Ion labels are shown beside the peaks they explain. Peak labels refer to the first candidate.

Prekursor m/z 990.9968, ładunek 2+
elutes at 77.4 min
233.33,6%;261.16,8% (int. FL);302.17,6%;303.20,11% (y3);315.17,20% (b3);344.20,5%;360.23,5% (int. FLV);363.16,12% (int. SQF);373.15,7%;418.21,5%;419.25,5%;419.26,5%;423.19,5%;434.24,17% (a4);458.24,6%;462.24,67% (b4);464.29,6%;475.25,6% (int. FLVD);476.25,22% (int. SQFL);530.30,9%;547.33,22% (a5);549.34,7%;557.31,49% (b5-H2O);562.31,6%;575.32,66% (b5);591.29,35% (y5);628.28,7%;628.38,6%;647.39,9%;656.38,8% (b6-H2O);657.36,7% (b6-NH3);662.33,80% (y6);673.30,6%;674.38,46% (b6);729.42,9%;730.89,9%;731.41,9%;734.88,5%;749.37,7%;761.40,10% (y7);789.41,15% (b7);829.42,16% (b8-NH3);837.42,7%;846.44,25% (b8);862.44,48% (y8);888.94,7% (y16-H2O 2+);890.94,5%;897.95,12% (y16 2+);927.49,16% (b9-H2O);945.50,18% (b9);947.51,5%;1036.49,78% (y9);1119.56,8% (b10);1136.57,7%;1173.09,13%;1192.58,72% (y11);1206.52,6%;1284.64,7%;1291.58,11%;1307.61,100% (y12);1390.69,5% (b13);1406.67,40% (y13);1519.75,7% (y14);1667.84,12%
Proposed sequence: VSQFLVDGVC[+71.0371]TVANC[+71.0371]VGK
Match probability: 98%
Chemical formula: C85H141N23O27S2; Precursor mass error: -0.9 ppm; Intensity explained: 81%; Bonds covered: 13 of 17; Species: Homo sapiens; Precursor neutral mass: 1979.979 Da; Residues whose order the peaks leave open: V1-S2, N14-C15, V16-K18

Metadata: The sample derives from Homo sapiens. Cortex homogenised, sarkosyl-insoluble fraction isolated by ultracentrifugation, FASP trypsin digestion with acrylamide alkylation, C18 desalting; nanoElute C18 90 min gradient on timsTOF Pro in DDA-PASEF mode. Peptides were produced with trypsin as the protease. Measured on timsTOF Pro.